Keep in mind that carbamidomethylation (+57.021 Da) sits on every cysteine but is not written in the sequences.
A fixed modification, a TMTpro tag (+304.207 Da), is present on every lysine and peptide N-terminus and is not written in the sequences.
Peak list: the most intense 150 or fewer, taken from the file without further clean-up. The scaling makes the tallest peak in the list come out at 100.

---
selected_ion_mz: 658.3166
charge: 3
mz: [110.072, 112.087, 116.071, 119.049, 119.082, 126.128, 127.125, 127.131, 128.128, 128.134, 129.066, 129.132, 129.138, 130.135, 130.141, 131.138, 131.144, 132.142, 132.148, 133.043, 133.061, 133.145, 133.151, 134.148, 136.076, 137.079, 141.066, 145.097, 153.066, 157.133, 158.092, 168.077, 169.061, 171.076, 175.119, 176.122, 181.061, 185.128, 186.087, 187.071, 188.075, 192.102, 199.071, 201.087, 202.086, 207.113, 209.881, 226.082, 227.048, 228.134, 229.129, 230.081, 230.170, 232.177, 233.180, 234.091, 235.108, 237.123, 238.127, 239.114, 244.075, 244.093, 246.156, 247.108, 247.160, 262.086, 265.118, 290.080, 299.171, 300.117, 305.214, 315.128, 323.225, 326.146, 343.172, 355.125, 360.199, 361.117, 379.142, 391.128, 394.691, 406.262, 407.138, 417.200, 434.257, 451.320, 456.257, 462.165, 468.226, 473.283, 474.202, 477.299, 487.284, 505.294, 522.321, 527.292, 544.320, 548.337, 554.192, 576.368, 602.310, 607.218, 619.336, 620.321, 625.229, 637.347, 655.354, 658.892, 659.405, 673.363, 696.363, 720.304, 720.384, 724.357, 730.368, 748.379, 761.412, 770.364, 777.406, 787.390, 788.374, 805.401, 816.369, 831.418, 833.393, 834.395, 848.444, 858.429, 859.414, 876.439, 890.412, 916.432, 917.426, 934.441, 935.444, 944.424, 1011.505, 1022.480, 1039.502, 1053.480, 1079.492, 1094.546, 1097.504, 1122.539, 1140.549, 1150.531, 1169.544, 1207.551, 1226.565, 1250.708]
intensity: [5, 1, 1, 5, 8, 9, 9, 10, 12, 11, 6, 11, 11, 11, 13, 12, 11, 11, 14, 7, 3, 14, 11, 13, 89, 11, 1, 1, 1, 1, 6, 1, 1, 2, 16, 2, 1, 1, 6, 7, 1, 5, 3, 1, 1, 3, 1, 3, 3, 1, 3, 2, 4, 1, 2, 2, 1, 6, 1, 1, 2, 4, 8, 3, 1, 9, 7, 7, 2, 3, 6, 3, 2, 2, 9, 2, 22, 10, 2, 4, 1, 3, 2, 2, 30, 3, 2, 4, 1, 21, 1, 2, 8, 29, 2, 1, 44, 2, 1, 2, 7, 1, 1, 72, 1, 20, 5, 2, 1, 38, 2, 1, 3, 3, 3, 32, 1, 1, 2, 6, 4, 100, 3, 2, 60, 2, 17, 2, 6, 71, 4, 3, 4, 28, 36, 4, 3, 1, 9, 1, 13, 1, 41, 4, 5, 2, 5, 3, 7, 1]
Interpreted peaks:
y1	175.119
y2	246.156
y3	360.199
y4	473.283
y5	544.320
y6	673.363
y7	833.393
y7(2+)	417.200
y8	934.441
y9	1097.504
b1	434.257
b2	505.294
b3	620.321
b4	748.379
b5	805.401
b6	876.439
b7	1039.502
b8	1140.549
y1-NH3	158.092
y2-NH3	229.129
y3-NH3	343.172
y4-NH3	456.257
y5-NH3	527.292
y6-H2O	655.354
y7-NH3	816.369
y8-H2O	916.432
y9-H2O	1079.492
y10-H2O	1150.531
y11-H2O	1207.551
b2-H2O	487.284
b3-H2O	602.310
b4-H2O	730.368
b5-H2O	787.390
b5-NH3	788.374
b6-H2O	858.429
b6-NH3	859.414
b7-NH3	1022.480
b8-H2O	1122.539
a1	406.262
a2	477.299
a4	720.384
a5	777.406
a6	848.444
a7	1011.505
int GA	129.066
int AI-CO	157.133
int AI	185.128
int QG	186.087
int AD	187.071
int EA	201.087
int AY-CO	207.113
int IN	228.134
int TC-CO	234.091
int AY	235.108
int YT-CO	237.123
int TC-H2O	244.075
int DQ	244.093
int YT-H2O	247.108
int TC	262.086
int YT	265.118
int CE	290.080
int AIN	299.171
int ADQ	315.128
int CEA	361.117
int TCE	391.128
int TCEA	462.165
int CEAI	474.202
int YTCE	554.192
imm(R-NH3)	112.087
imm(C(cam))	133.043
imm(Y)	136.076
whole tag	305.214
reporter ion	126.128
reporter ion	127.125
reporter ion	127.131
reporter ion	128.128
reporter ion	128.134
reporter ion	129.132
reporter ion	129.138
reporter ion	130.135
reporter ion	130.141
reporter ion	131.138
reporter ion	131.144
reporter ion	132.142
reporter ion	132.148
reporter ion	133.145
reporter ion	133.151
reporter ion	134.148
imm(Y) 13C	137.079
y1 13C	176.122
int AD 13C	188.075
int YT-CO 13C	238.127
y2 13C	247.160
y7 13C	834.395
First choice: EADQGAYTCEAINAR
Assignment confidence: very strong
Chemical formula: C75[13C]7H130N22[15N]2O30S | Monoisotopic mass: 1971.9281 Da | Precursor error: -0.1 ppm | Intensity explained: 87% | Backbone bonds with an ion: 14 of 14 | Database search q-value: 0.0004 | Protein: Basement membrane-specific heparan sulfate proteoglycan core protein (HSPG2, A0A9F5JAX4) | Position in protein: 549-563 | Measured neutral mass: 1971.928 Da

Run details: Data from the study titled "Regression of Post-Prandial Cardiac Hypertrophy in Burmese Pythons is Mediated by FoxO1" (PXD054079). The material is from Python bivittatus. Sample details: material: heart ventricle tissue; mixed: pooled feeding timepoints (TMT multiplex). Protease: trypsin. Source instrument: Q Exactive HF-X. Fragment m/z values are singly charged equivalents where a charge could be assigned, and as recorded otherwise.